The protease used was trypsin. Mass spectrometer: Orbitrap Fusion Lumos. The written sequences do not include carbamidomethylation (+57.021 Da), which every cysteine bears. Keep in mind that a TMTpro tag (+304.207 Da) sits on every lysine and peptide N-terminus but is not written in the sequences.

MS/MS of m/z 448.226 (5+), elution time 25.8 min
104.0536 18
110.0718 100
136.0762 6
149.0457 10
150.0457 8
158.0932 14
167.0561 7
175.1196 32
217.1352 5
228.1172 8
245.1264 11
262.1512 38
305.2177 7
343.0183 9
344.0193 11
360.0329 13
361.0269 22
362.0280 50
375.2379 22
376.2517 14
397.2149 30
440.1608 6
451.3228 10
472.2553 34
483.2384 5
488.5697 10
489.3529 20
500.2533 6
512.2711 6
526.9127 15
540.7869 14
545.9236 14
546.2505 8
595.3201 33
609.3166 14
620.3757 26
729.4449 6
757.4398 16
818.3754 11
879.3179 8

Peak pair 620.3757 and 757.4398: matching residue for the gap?
The gap equals 137.0641 and corresponds to histidine (H), which has a residue mass of 137.0589.

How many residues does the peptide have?
Peptide length = 17 residues.

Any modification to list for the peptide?
Negative.

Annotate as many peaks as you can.
y1 +R 175.1196
y2 +S 262.1512
y3 +L 375.2379
b1 +A 376.2517
b3 +IM 620.3757
b4 +H 757.4398
b6(2+) +HE 512.2711
b7(2+) +G 540.7869
b8(2+) +H 609.3166
b10(3+) +MD 488.5697
b11(3+) +D 526.9127
b12(2+) +G 818.3754
b12(3+) 545.9236
y1-17 158.0932
y2-17 245.1264
y4-17 472.2553
a4 729.4449
immonium M 104.0536
immonium H 110.0718
cleaved tag 305.2177

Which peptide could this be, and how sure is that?
AIMHHEGHMDDGLNLSR (very high, 99%)

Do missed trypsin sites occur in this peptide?
No.

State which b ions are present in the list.
b1, b3, b4, b6, b7, b8, b10, b11 and b12.

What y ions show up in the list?
y1, y2 and y3.